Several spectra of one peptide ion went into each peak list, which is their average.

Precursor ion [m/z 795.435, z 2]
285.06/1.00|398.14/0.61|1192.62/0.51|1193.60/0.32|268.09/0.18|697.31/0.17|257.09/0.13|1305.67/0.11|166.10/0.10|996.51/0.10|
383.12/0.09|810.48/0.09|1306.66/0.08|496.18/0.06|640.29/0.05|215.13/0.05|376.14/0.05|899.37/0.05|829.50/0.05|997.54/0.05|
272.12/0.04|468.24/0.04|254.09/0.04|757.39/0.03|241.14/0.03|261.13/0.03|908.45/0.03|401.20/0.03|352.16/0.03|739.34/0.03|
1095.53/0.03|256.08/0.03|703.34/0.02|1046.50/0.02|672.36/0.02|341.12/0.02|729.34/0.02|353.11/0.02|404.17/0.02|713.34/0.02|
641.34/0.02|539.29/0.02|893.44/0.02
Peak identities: a(2) = 257.09; b(2)-17 = 268.09; b(2) = 285.06; b(3) = 398.14; y(6) = 640.29; y(6) isotope = 641.34; y(7) = 697.31; y(8) = 810.48; b(7) = 893.44; y(9) = 996.51; y(9) isotope = 997.54; y(10) = 1095.53; y(11) = 1192.62; y(11) isotope = 1193.60; y(12) = 1305.67; y(12) isotope = 1306.66
Best hit: FHLPVWLGFGAAFK
Probability: 99%
Molecular formula: C82H112N18O15 | Theoretical neutral mass: 1588.8555 Da | Source protein: Phosphoenolpyruvate carboxylase 2 (PEP4, P51059) | Organism: Zea mays

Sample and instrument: The sample material stems from Zea mays. Fragmentation technique: HCD. MS2 resolution: low (0.5 m/z tolerance).